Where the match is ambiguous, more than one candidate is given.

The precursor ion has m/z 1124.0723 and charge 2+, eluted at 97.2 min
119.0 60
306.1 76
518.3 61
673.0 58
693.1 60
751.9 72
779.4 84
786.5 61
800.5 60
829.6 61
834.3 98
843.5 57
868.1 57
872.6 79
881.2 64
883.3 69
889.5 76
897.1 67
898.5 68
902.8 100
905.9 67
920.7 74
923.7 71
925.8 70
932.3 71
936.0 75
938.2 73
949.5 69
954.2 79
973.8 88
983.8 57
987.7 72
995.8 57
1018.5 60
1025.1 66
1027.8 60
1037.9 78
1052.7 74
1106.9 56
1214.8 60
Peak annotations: 306.1 [a2] | 518.3 [y5] | 1214.8 [y11]
Likeliest peptide: M(ox)WATADDLILQDVQLQVSGK
P(correct): 50%
Alternatives: TAGGPKGFAVPASRSTGSSANNGR, probability 5%; anything else, probability 45%

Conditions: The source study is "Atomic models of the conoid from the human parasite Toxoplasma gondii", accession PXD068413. Material from Toxoplasma gondii was analysed. Digestion: trypsin. Data were collected on Orbitrap Eclipse. MS2 resolution: low (0.5 m/z tolerance).